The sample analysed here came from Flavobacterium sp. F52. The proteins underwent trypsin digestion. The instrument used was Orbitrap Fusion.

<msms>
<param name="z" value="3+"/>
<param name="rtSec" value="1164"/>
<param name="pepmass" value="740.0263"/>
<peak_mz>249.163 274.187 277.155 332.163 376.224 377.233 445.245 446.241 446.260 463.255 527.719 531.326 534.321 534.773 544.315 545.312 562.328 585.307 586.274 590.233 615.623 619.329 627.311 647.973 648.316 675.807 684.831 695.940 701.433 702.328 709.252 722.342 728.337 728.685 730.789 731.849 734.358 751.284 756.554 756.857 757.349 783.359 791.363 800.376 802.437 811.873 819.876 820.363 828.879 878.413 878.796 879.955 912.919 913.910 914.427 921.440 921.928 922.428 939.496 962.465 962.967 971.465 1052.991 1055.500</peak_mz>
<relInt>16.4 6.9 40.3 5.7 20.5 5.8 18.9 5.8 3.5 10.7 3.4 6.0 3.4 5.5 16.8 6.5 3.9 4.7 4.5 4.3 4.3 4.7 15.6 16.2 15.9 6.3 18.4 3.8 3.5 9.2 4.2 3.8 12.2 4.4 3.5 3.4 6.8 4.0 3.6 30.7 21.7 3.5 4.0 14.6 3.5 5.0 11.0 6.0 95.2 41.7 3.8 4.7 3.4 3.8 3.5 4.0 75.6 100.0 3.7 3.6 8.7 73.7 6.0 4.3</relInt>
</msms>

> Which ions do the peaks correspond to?
  274.187 y2
  531.326 y4
  802.437 y7
  939.496 y8
  534.773 y9(2+)
  627.311 y11(2+)
  684.831 y12(2+)
  728.337 y13(2+)
  756.857 y14(2+)
  800.376 y15(2+)
  828.879 y16(2+)
  878.413 y17(2+)
  921.928 y18(2+)
  971.465 y19(2+)
  1052.991 y20(2+)
  277.155 b2
  376.224 b3
  463.255 b4
  562.328 b5
  791.363 y15-18(2+)
  819.876 y16-18(2+)
  820.363 y16-17(2+)
  912.919 y18-18(2+)
  962.465 y19-18(2+)
  962.967 y19-17(2+)
  445.245 b4-18
  544.315 b5-18
  249.163 a2
  734.358 precursor-17(3+)
  922.428 y18(2+) 13C

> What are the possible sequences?
IYVSVGSGSN[Deamidated]NAEHGVDKEVR (0.95)

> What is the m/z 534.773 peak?
Ion: y9(2+). m/z: 534.773. Corresponds to the last 9 residues (EHGVDKEVR), charge 2+.

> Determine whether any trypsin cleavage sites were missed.
1 left uncut: after K18.